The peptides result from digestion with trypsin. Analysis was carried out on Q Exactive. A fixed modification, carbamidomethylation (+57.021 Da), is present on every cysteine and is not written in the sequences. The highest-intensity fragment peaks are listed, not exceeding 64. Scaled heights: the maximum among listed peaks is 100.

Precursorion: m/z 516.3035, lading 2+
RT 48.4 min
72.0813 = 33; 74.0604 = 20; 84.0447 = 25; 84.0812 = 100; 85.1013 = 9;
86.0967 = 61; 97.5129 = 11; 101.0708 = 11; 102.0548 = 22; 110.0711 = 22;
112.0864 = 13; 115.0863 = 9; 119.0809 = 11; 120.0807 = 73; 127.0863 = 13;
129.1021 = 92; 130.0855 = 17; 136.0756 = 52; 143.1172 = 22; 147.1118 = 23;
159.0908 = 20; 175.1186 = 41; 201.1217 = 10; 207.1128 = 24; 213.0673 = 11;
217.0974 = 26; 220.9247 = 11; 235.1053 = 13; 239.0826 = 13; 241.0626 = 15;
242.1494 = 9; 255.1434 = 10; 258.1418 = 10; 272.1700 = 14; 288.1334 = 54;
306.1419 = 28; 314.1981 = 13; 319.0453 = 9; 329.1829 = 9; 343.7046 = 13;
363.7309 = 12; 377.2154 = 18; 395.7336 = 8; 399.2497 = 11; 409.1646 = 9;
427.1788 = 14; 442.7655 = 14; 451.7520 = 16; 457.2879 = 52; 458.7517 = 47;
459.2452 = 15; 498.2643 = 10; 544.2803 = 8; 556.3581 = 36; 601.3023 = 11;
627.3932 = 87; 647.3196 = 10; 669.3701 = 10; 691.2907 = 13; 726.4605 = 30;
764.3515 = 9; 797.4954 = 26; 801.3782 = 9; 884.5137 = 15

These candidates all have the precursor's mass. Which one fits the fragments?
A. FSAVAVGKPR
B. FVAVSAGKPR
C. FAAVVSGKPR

(A)
Matching b and y ions: 14 for A, 5 for B and 5 for C.

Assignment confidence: secure, 99%
Fragment annotation: imm. V = 72.08 | imm. K-NH3 = 84.08 | imm. R-NH3 = 112.09 | imm. F = 120.08 | y1 = 175.12 | a2 = 207.11 | b2-H2O = 217.10 | b2 = 235.11 | AVA internal = 242.15 | y2-NH3 = 255.14 | SAV internal = 258.14 | y2 = 272.17 | b3-H2O = 288.13 | b3 = 306.14 | y6(2+) = 314.20 | y7(2+) = 363.73 | y8(2+) = 399.25 | y9(2+) = 442.77 | y4 = 457.29 | y5 = 556.36 | y6 = 627.39 | y7 = 726.46 | y8 = 797.50 | y9 = 884.51